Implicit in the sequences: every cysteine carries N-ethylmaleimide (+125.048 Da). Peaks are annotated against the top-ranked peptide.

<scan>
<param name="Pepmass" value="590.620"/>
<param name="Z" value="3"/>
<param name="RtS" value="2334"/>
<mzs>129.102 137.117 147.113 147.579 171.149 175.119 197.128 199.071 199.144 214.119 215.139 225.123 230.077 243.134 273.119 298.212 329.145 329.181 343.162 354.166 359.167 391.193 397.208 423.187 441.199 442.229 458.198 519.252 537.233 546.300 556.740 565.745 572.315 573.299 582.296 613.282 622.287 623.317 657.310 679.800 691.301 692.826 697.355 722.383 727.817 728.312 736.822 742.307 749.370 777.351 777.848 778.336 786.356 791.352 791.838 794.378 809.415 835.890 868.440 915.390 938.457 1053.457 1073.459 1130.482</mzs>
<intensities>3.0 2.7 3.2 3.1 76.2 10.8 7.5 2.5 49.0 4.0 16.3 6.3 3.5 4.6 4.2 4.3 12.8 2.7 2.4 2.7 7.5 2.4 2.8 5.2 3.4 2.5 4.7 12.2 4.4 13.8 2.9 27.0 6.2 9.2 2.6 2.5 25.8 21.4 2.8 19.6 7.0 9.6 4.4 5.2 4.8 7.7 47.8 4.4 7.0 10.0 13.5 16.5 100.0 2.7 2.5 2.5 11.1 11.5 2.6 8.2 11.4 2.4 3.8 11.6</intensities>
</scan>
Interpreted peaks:
* 175.119 = y_1 +R
* 391.193 = y_3 +SQ[Deamidated]
* 519.252 = y_5 +GA
* 691.301 = y_7 +GD
* 778.336 = y_8 +S
* 915.390 = y_9 +H
* 458.198 = y_9^2
* 1073.459 = y_11 +GT
* 537.233 = y_11^2
* 1130.482 = y_12 +G
* 565.745 = y_12^2
* 622.287 = y_13^2 +L
* 679.800 = y_14^2 +D
* 736.822 = y_15^2 +N
* 786.356 = y_16^2 +V
* 835.890 = y_17^2 +V
* 199.144 = b_2 +VV
* 298.212 = b_3 +V
* 556.740 = y_12-18^2
* 613.282 = y_13-18^2
* 727.817 = y_15-18^2
* 728.312 = y_15-17^2
* 777.351 = y_16-18^2
* 777.848 = y_16-17^2
* 171.149 = a_2
* 214.119 = internal VN
* 230.077 = internal ND
* 329.145 = internal VND
* 329.181 = internal LGGT
* 343.162 = internal NDL
* 442.229 = internal VNDL
Top hit: VVVNDLGGTHSGDGASQ[Deamidated]R
Reliability: 98%
Alternative assignments: none in contention
Formula: C71H116N24O29
Monoisotopic mass: 1768.8340 Da
Matched intensity: 72%
Backbone bonds with an ion: 13 of 17
Source protein: Peroxisomal multifunctional enzyme type 2 (Mfe2, Q9VXJ0)
Organism: Drosophila melanogaster
Precursor neutral mass: 1768.838 Da

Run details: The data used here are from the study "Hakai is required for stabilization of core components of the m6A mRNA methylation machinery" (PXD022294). The sample under study is from Drosophila melanogaster. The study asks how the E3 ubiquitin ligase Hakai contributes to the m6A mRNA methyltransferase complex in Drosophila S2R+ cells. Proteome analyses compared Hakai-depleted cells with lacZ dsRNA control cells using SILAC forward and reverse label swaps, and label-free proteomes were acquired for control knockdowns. Conditions of this sample: strain: S2R+; material: cells; silac mix: Hakai knockdown (heavy) vs lacZ control knockdown (light), forward. Proteolytic enzyme: trypsin. Spectra from Q Exactive Plus, fragmentation method HCD.